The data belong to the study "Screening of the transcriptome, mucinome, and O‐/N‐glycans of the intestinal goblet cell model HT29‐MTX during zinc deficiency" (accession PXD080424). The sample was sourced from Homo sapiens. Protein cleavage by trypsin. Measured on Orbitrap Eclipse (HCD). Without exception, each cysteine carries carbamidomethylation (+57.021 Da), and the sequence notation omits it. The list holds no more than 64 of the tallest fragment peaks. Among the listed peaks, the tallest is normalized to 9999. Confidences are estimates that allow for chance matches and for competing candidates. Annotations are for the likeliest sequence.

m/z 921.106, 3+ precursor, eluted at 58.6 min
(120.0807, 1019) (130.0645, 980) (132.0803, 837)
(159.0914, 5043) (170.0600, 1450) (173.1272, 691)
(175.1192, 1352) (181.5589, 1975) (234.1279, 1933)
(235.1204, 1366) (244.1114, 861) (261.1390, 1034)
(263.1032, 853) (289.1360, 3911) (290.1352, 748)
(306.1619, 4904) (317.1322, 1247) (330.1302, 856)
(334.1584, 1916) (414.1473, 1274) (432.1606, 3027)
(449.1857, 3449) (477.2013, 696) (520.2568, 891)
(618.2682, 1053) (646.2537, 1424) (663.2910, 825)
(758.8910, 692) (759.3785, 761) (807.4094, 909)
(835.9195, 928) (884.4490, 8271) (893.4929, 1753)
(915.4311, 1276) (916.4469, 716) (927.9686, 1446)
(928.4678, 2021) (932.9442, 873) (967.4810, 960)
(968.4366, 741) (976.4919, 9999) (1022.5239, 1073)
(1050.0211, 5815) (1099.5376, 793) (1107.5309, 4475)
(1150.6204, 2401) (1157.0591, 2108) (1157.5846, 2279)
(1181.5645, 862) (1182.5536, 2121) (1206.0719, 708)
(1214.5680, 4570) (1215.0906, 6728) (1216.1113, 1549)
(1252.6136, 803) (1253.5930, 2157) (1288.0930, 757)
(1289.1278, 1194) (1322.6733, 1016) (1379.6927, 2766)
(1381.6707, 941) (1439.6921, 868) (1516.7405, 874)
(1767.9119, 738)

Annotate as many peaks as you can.
120.0807 -> F immonium, 159.0914 -> W immonium, 175.1192 -> y1, 235.1204 -> internal PH, 263.1032 -> internal FD, 306.1619 -> a2, 330.1302 -> internal DVD, 334.1584 -> b2, 449.1857 -> b3, 477.2013 -> internal FDVD, 758.8910 -> y13++, 807.4094 -> y14++, 835.9195 -> y15++, 884.4490 -> y16++, 893.4929 -> y7, 915.4311 -> prec-NH3+++, 927.9686 -> y17++, 928.4678 -> y17++ M+1, 967.4810 -> y18-H2O++, 976.4919 -> y18++, 1022.5239 -> y8, 1050.0211 -> y19++, 1107.5309 -> y20++, 1150.6204 -> y9, 1157.0591 -> y21++, 1206.0719 -> y22-NH3++, 1214.5680 -> y22++, 1288.0930 -> y23++, 1322.6733 -> y11, 1379.6927 -> y12, 1516.7405 -> y13, 1767.9119 -> y16

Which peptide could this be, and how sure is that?
WFDVDFPSPGPHGGDKETYNNIIR
Reliability: 0.99
Other possibilities: none found

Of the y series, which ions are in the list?
y1, y7, y8, y9, y11, y12, y13, y14, y15, y16, y17, y18, y19, y20, y21, y22 and y23.

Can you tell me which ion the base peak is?
The ion observed at m/z 976.4919 is y18++. It represents the last 18 residues (PSPGPHGGDKETYNNIIR), charge 2+.